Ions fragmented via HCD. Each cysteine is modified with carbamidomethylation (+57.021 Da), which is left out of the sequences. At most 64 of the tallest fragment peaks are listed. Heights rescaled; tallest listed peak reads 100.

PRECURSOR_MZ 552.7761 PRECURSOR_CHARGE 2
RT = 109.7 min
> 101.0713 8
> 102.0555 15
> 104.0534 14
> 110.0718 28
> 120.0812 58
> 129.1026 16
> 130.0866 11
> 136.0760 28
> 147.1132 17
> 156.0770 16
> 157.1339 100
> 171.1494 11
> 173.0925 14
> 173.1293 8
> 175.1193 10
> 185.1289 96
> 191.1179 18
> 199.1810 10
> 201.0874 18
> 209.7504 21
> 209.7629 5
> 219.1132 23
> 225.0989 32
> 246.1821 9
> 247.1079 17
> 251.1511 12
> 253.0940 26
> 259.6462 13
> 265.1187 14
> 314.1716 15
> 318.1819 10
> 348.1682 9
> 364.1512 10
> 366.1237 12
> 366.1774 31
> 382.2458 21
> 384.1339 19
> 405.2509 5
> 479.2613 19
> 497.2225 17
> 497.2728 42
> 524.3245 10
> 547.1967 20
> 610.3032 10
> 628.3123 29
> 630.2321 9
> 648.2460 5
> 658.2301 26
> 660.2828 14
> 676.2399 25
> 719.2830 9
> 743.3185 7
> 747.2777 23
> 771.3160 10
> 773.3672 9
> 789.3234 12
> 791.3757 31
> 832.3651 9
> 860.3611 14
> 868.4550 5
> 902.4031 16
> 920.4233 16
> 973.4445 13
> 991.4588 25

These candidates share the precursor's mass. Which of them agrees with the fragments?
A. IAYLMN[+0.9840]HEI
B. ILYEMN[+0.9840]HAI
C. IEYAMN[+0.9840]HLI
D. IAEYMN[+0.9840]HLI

D fits best.

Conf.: near certain, 99%
Fragment annotation:
y3 382.2458
y4 497.2728
y5 628.3123
y6 791.3757
y7 920.4233
y8 991.4588
b2 185.1289
b3 314.1716
b7 860.3611
b8 973.4445
y4-H2O 479.2613
y7-H2O 902.4031
a2 157.1339
a7 832.3651
int. AEY 364.1512
int. N[+0.9840]HL 366.1774
int. MN[+0.9840]H 384.1339
int. MN[+0.9840]HL 497.2225
int. YMN[+0.9840]H 547.1967
immonium E 102.0555
immonium M 104.0534
immonium H 110.0718
immonium Y 136.0760